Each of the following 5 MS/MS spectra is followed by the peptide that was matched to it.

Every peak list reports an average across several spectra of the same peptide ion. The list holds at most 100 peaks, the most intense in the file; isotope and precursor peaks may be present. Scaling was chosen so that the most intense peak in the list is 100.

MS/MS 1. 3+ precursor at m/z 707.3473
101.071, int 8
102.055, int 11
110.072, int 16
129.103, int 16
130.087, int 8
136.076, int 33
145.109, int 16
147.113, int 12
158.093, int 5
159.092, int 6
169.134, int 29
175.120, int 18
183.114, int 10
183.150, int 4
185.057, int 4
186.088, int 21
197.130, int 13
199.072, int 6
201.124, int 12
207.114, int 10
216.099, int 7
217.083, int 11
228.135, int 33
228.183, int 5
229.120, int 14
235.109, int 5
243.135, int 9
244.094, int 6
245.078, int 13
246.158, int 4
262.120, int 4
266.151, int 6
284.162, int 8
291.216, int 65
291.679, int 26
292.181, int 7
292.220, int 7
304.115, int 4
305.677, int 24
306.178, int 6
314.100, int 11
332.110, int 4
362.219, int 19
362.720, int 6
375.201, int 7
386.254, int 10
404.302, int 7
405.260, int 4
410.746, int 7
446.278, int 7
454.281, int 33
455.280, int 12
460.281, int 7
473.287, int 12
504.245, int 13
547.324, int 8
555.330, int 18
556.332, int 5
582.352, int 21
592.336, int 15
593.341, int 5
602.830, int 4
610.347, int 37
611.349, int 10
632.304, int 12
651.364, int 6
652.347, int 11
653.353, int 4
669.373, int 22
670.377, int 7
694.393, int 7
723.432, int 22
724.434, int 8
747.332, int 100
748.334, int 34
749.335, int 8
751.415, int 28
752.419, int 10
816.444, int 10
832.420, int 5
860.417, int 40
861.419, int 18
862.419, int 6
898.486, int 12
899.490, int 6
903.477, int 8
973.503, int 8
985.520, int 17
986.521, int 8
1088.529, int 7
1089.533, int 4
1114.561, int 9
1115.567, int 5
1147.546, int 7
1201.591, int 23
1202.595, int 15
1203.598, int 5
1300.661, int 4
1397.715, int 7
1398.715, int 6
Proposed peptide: [+144.1021]-TEEQDIIDESFNTYK[+144.1021]
Posterior probability: 0.99
Marked peaks: 101.071 [immonium Q], 102.055 [immonium E], 136.076 [immonium Y], 145.109 [intact tag], 246.158 [b1+], 291.216 [y1+], 292.220 [y1+ isotope], 314.100 [int DES-H2O], 332.110 [int DES], 375.201 [b2+], 454.281 [y2+], 455.280 [y2+ isotope], 504.245 [b3+], 555.330 [y3+], 556.332 [y3+ isotope], 632.304 [b4+], 651.364 [y4-H2O+], 652.347 [y4-NH3+], 653.353 [y4-NH3+ isotope], 669.373 [y4+], 670.377 [y4+ isotope], 747.332 [b5+], 748.334 [b5+ isotope], 749.335 [b5+ 2nd isotope], 816.444 [y5+], 832.420 [a6+], 860.417 [b6+], 861.419 [b6+ isotope], 862.419 [b6+ 2nd isotope], 903.477 [y6+], 973.503 [b7+], 1088.529 [b8+], 1089.533 [b8+ isotope], 1147.546 [y8+]

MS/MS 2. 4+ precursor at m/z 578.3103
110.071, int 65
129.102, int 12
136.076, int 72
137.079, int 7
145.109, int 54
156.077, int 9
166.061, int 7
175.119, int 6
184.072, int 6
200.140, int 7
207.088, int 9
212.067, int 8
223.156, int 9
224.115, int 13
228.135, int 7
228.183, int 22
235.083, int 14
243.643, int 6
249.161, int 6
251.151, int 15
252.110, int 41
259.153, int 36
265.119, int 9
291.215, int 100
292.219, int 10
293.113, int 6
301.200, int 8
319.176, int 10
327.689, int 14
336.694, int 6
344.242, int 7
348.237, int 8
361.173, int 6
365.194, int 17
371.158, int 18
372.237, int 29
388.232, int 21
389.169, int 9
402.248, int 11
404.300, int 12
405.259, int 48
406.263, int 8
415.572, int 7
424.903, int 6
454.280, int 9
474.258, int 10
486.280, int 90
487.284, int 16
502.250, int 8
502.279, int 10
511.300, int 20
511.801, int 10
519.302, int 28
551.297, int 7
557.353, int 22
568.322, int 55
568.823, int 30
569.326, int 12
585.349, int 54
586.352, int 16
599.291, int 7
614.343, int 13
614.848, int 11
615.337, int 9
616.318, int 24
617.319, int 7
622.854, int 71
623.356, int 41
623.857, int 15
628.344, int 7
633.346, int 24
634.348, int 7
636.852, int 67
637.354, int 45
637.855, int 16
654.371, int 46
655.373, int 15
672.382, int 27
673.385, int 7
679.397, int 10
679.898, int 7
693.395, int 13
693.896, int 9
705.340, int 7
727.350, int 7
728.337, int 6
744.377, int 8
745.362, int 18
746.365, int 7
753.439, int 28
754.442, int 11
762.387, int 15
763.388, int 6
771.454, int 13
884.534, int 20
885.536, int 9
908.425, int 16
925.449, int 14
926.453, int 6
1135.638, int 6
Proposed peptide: [+144.1021]-NINVSVIHNHIYENNNK[+144.1021]
Posterior probability: 0.99
Marked peaks: 110.071 [immonium H], 136.076 [immonium Y], 137.079 [immonium Y isotope], 145.109 [intact tag], 200.140 [int IN-CO], 223.156 [int IH-CO], 224.115 [int HN-CO], 228.135 [int IN], 251.151 [int IH], 252.110 [int HN], 259.153 [b1+], 265.119 [int YE-CO], 291.215 [y1+], 292.219 [y1+ isotope], 293.113 [int YE], 344.242 [a2+], 365.194 [int IHN], 372.237 [b2+], 388.232 [y2-NH3+], 389.169 [int HNH], 405.259 [y2+], 406.263 [y2+ isotope], 424.903 [b10+++], 486.280 [b3+], 487.284 [b3+ isotope], 502.250 [int IHNH], 502.279 [y3-NH3+], 511.300 [b8++], 511.801 [b8++ isotope], 519.302 [y3+], 557.353 [a4+], 568.322 [b9++], 568.823 [b9++ isotope], 569.326 [b9++ 2nd isotope], 585.349 [b4+], 586.352 [b4+ isotope], 615.337 [y4-H2O+], 616.318 [y4-NH3+], 617.319 [y4-NH3+ isotope], 628.344 [b10-NH3++], 633.346 [y4+], 634.348 [y4+ isotope], 636.852 [b10++], 637.354 [b10++ isotope], 637.855 [b10++ 2nd isotope], 654.371 [b5-H2O+], 655.373 [b5-H2O+ isotope], 672.382 [b5+], 673.385 [b5+ isotope], 693.395 [b11++], 693.896 [b11++ isotope], 705.340 [y10-NH3++], 744.377 [y5-H2O+], 745.362 [y5-NH3+], 746.365 [y5-NH3+ isotope], 753.439 [b6-H2O+], 754.442 [b6-H2O+ isotope], 762.387 [y5+], 763.388 [y5+ isotope], 771.454 [b6+], 884.534 [b7+], 885.536 [b7+ isotope], 908.425 [y6-NH3+], 925.449 [y6+], 926.453 [y6+ isotope], 1135.638 [b9+]

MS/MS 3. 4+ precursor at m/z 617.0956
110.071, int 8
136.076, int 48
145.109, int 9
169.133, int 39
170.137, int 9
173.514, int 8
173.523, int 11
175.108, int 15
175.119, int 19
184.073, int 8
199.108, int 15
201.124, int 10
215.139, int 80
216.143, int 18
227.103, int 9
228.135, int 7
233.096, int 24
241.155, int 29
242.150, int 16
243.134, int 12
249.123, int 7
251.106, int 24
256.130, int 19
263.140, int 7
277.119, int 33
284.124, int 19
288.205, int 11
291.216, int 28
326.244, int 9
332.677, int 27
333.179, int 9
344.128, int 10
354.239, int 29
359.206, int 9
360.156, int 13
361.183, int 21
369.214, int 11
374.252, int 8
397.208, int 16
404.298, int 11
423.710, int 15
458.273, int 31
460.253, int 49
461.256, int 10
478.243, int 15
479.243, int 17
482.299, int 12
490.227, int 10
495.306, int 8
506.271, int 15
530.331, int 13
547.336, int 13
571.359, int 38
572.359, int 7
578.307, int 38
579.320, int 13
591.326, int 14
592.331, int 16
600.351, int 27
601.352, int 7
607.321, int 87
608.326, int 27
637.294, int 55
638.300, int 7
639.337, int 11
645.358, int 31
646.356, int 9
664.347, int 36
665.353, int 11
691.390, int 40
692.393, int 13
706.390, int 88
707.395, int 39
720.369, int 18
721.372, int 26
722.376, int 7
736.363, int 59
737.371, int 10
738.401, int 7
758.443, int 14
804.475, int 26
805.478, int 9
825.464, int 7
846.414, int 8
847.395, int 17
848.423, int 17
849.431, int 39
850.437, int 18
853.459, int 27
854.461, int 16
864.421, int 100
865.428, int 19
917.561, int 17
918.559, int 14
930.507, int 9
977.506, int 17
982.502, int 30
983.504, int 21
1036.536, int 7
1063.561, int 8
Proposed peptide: [+144.1021]-NYGVILLPEGLIEFVPEM[+15.9949]K[+144.1021]
Posterior probability: 0.90
Marked peaks: 136.076 [immonium Y], 145.109 [intact tag], 291.216 [y1+], 332.677 [y4++], 333.179 [y4++ isotope], 374.252 [y2-CH4SO+], 479.243 [b3+], 578.307 [b4+], 579.320 [b4+ isotope], 600.351 [y4-CH4SO+], 601.352 [y4-CH4SO+ isotope], 664.347 [y4+], 665.353 [y4+ isotope], 691.390 [b5+], 692.393 [b5+ isotope], 804.475 [b6+], 805.478 [b6+ isotope], 917.561 [b7+], 918.559 [b7+ isotope]

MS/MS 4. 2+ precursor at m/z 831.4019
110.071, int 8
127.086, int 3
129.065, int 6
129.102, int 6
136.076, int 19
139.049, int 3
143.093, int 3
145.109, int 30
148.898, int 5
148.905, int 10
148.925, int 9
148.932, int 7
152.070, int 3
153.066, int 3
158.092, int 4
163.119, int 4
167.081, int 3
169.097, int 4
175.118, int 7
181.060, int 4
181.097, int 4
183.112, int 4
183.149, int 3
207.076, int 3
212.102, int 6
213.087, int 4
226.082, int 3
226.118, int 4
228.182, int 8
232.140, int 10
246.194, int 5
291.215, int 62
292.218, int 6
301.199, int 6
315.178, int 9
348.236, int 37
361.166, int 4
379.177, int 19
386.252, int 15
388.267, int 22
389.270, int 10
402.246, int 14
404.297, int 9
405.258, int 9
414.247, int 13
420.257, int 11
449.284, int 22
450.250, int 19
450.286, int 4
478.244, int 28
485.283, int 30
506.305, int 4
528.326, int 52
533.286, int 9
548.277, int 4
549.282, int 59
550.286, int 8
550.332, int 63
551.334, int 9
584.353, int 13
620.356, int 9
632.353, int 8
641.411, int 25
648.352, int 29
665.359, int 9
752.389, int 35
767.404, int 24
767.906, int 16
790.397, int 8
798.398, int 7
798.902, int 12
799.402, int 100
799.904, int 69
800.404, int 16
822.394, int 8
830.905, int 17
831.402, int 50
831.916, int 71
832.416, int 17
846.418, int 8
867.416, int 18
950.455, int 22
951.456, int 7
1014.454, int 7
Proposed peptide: [+144.1021]-SM[+15.9949]VAVM[+15.9949]DSDTTGK[+144.1021]
Posterior probability: 0.99
Marked peaks: 145.109 [intact tag], 232.140 [b1+], 291.215 [y1+], 292.218 [y1+ isotope], 315.178 [b2-CH4SO+], 348.236 [y2+], 361.166 [b2-H2O+], 379.177 [b2+], 414.247 [b3-CH4SO+], 449.284 [y3+], 450.250 [a3+], 450.286 [y3+ isotope], 478.244 [b3+], 485.283 [b4-CH4SO+], 549.282 [b4+], 550.286 [b4+ isotope], 550.332 [y4+], 551.334 [y4+ isotope], 584.353 [b5-CH4SO+], 620.356 [a5+], 648.352 [b5+], 665.359 [y5+], 752.389 [y6+], 799.402 [precursor-CH4SO++], 799.904 [precursor-CH4SO++ isotope], 800.404 [precursor-CH4SO++ 2nd isotope], 822.394 [precursor-H2O++], 831.402 [precursor++], 831.916 [precursor++ isotope], 832.416 [precursor++ 2nd isotope], 846.418 [b7-CH4SO+], 867.416 [y7+], 950.455 [y8-CH4SO+], 951.456 [y8-CH4SO+ isotope], 1014.454 [y8+]

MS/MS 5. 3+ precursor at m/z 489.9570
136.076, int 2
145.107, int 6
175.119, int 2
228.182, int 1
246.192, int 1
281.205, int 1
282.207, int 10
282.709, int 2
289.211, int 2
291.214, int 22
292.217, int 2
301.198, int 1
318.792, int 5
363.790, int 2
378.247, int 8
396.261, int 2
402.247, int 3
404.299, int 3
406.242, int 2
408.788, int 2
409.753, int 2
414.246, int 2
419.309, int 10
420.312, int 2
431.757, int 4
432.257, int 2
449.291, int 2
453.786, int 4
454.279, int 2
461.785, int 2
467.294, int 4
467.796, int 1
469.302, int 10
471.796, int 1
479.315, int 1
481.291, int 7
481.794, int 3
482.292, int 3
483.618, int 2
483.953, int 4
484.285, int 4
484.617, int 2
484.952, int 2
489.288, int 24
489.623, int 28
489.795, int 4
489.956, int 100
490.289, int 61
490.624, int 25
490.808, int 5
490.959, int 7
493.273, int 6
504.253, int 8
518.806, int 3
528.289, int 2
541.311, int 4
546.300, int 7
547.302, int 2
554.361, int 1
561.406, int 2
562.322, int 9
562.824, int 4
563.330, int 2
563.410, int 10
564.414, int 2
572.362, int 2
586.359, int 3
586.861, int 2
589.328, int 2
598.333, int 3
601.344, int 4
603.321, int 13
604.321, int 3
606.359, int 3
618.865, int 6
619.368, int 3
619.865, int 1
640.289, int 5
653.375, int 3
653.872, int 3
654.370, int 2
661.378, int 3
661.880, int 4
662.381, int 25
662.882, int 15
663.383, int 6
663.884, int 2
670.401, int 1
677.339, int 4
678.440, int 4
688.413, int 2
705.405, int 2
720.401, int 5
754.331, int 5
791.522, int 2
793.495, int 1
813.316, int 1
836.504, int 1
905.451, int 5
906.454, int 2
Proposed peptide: [+144.1021]-SLSNMLDK[+144.1021]K[+144.1021]
Posterior probability: 0.99
Marked peaks: 145.107 [intact tag], 282.207 [y2++], 282.709 [y2++ isotope], 291.214 [y1+], 292.217 [y1+ isotope], 396.261 [y4++], 414.246 [b3-H2O+], 461.785 [y5++], 483.953 [precursor-H2O+++], 484.285 [precursor-NH3+++], 484.617 [precursor-NH3+++ isotope], 484.952 [precursor-NH3+++ 2nd isotope], 489.956 [precursor+++], 490.289 [precursor+++ isotope], 490.624 [precursor+++ 2nd isotope], 490.959 [precursor+++ 3rd isotope], 518.806 [y6++], 528.289 [b4-H2O+], 546.300 [b4+], 547.302 [b4+ isotope], 562.322 [y7++], 562.824 [y7++ isotope], 563.330 [y7++ 2nd isotope], 563.410 [y2+], 564.414 [y2+ isotope], 589.328 [b8++], 618.865 [y8++], 619.368 [y8++ isotope], 619.865 [y8++ 2nd isotope], 677.339 [b5+], 678.440 [y3+], 791.522 [y4+], 905.451 [b7+], 906.454 [b7+ isotope]

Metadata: Sample organism: Plasmodium falciparum. Ion dissociation was performed by HCD.